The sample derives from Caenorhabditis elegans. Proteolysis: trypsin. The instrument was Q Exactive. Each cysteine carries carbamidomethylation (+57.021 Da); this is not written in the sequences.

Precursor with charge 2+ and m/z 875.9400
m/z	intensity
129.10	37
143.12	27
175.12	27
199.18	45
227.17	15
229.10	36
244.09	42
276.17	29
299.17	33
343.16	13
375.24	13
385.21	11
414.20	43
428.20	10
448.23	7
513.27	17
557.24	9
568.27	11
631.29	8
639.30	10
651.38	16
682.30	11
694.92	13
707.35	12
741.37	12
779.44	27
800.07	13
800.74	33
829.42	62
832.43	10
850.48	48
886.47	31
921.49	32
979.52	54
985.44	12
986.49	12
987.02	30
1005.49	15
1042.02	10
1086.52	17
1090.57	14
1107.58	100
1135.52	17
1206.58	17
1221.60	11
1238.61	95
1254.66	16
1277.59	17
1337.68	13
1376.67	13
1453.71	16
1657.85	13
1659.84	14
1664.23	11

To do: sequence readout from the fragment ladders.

Neutral mass 1749.865 Da (precursor m/z 875.9400, 2+).

y series, C-terminal residue first, counted from water plus a proton (19.018):
y1 175.12: +156.10 = R
y2 276.17: +101.05 = T
y3 375.24: +99.07 = V
y5 651.38: +276.14 = a gap that fits L/I + Y (order open)
y6 779.44: +128.06 = Q
y7 850.48: +71.04 = A
y8 979.52: +129.04 = E
y9 1107.58: +128.06 = Q
y10 1238.61: +131.03 = M
y11 1337.68: +99.07 = V
From: last y ion; to: whole peptide (MH+); difference: 413.19 = a gap, left open

b series (read from the N-terminus; start 1.007, a proton):
b? 299.17: +298.16 = a gap, left open
b? 414.20: +115.03 = D
b? 513.27: +99.07 = V
b? 1376.67: +863.40 = a gap, left open
Taking water and the last b ion from MH+ leaves 356.19 = a gap, left open

That gives [298.16]DVMQEAQ[276.14]VTR; these steps do not settle the rest.

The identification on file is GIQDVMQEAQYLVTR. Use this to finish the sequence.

298.16 Da is GIQ, whose residues add up to 298.164.
276.14 Da is YL, whose residues add up to 276.147.
Calculated mass 1749.872 Da; observed 1749.865 Da.

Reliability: 99%
Peaks accounted for: a2 = 143.12, y1 = 175.12, internal-QD = 244.09, y2 = 276.17, b3 = 299.17, internal-QDV = 343.16, y3 = 375.24, b4 = 414.20, b5 = 513.27, y5 = 651.38, y6 = 779.44, y7 = 850.48, y8 = 979.52, y9-NH3 = 1090.57, y9 = 1107.58, y10-NH3 = 1221.60, y10 = 1238.61, y11 = 1337.68, b12 = 1376.67